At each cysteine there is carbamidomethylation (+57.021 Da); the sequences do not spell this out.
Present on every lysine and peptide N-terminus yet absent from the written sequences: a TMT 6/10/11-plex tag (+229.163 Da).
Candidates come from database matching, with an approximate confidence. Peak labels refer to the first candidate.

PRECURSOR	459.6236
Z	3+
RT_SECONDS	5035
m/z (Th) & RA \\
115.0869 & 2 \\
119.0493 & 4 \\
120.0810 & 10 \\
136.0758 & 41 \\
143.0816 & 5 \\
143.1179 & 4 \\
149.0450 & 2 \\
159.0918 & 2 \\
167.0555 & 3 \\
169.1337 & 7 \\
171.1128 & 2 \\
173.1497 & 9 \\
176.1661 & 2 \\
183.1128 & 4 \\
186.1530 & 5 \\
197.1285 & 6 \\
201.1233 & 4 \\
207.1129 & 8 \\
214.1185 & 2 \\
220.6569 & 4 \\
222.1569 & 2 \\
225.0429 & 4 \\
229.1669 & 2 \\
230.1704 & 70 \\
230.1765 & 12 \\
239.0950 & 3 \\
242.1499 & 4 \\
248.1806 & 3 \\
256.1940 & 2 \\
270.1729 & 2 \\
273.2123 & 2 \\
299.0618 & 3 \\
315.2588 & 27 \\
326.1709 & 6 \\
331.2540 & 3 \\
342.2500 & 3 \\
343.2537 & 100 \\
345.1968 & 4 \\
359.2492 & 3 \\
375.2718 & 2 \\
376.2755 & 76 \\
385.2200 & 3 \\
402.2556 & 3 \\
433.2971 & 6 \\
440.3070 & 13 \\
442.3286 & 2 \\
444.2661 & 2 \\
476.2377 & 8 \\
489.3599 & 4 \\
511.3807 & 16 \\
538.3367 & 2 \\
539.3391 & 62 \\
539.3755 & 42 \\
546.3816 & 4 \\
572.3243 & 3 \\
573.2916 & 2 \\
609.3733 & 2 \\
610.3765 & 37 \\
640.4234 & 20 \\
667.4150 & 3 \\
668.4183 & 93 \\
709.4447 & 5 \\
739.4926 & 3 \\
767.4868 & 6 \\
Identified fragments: {"376.2755": "y1", "539.3391": "y2", "270.1729": "y2^2", "610.3765": "y3", "709.4447": "y4", "343.2537": "b1", "440.3070": "b2", "539.3755": "b3", "668.4183": "b4", "767.4868": "b5", "359.2492": "y1-NH3", "315.2588": "a1", "511.3807": "a3", "640.4234": "a4", "739.4926": "a5", "143.1179": "int. VA-CO", "169.1337": "int. PV-CO", "171.1128": "int. VA", "197.1285": "int. PV", "326.1709": "int. PVE", "136.0758": "imm. Y", "230.1704": "whole tag"}
Putative peptide: LPVEVAYK [0.99]
Modified residues: only the fixed ones
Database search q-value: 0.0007
Protein match: Plectin (PLEC, Q15149)
Precursor neutral mass: 1375.849 Da

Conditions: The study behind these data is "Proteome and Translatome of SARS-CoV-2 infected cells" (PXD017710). Origin (species): Homo sapiens. Conditions of this sample: run type: fraction series; material: cells; fraction: 5. Protein digestion was performed with trypsin. The instrument in this experiment was Q Exactive HF; ions were fragmented by HCD.